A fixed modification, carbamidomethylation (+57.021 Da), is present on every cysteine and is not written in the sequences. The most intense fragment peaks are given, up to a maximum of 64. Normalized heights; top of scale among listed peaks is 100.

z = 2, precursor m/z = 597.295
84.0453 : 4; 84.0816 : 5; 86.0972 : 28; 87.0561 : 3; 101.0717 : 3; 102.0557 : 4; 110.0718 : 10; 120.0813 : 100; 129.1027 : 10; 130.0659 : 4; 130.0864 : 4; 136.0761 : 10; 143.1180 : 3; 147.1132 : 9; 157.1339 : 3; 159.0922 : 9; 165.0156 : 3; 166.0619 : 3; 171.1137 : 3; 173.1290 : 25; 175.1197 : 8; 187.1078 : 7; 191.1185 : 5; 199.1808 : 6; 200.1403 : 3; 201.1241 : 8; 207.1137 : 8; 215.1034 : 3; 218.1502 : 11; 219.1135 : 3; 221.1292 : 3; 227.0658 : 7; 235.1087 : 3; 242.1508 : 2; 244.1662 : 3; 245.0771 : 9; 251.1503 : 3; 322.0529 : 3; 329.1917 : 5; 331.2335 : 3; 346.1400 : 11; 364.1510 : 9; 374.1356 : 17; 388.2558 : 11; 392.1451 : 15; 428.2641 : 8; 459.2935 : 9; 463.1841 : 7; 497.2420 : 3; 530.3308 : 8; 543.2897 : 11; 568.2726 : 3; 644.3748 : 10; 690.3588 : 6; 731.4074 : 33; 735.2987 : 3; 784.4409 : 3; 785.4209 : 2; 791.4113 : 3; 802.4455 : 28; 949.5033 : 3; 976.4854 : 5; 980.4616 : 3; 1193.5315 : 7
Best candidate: [Formyl]-ESFASNAAGLAK (confidence 0.65); or ES[Formyl]FASNAAGLAK (confidence 0.25)
The fragments leave the site open.
Species: Sordaria macrospora
Fragment annotation under the best match: imm. E-H2O at 84.0453, imm. K-NH3 at 84.0816, imm. L/I at 86.0972, imm. N at 87.0561, imm. E at 102.0557, imm. F at 120.0813, y1-H2O at 129.1027, y1-NH3 at 130.0864, int. GL-CO at 143.1180, y1 at 147.1132, int. GL at 171.1137, int. FA-CO at 191.1185, y2-H2O at 200.1403, y2-NH3 at 201.1241, int. SF-CO at 207.1137, y2 at 218.1502, int. FA at 219.1135, b2-H2O at 227.0658, int. SF at 235.1087, int. AGL at 242.1508, b2 at 245.0771, y3 at 331.2335, a3 at 364.1510, b3-H2O at 374.1356, y4 at 388.2558, b3 at 392.1451, y5 at 459.2935, b4 at 463.1841, y6 at 530.3308, y7 at 644.3748, y8 at 731.4074, b7 at 735.2987, y9-H2O at 784.4409, y9-NH3 at 785.4209, y9 at 802.4455, y10 at 949.5033

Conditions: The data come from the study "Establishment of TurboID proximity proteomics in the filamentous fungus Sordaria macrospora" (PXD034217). The sample originates from Sordaria macrospora. The study establishes TurboID-based proximity labeling (BioID) in the filamentous fungus Sordaria macrospora, using the STRIPAK complex interactor SCI1 as bait. Four biological replicates of a deletion strain complemented with SCI1-TurboID and four of a control strain expressing free TurboID were biotin-boosted, and biotinylated proteins were affinity-enriched and quantified label-free. Sample conditions: material: mycelium; medium: Sordaria Westergaard's medium with 50 nM biotin and 40 mg/L arginine; time: 4 days growth; treatment: biotin boost 10 µM, 30 min; extract: biotin affinity purification (Strep-Tactin). The digestion used trypsin. MS/MS acquired on Q Exactive HF. Fragments with a clear isotope pattern were recalculated as singly charged ions.